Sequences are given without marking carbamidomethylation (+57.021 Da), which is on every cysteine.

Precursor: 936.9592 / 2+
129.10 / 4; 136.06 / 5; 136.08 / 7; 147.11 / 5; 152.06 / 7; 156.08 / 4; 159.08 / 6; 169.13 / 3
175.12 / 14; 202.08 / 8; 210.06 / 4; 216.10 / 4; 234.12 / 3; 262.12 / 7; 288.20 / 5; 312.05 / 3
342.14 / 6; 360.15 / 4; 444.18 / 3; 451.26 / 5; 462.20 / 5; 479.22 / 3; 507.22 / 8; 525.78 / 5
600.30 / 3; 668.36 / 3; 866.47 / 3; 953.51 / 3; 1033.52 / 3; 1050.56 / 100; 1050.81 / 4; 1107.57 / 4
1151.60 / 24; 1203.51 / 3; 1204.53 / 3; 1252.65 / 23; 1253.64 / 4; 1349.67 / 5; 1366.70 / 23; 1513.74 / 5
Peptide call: ASSNFNTTPSSTNLYIR (secure, 99%)
Monoisotopic mass: 1871.9014 Da; Error: +1.3 ppm; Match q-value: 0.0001; From protein: RRM domain-containing protein (sup-26, D5MCQ5); Measured neutral mass: 1871.904 Da
Peak labels: y1 = 175.12, y2 = 288.20, y3 = 451.26, y7 = 866.47, y8 = 953.51, y9 = 1050.56, y9++ = 525.78, y10 = 1151.60, y11 = 1252.65, y12 = 1366.70, b2 = 159.08, b4 = 360.15, b5 = 507.22, y9-NH3 = 1033.52, y12-NH3 = 1349.67, b4-H2O = 342.14, a5 = 479.22, internal SN = 202.08, internal NT = 216.10, internal NF-CO = 234.12, internal NF = 262.12, internal PSSTNL = 600.30, immonium Y = 136.08

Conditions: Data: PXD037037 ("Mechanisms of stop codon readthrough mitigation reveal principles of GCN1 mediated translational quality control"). The study covers Caenorhabditis elegans and Homo sapiens. Proteins were cut into peptides with trypsin. Measured on Q Exactive HF (HCD).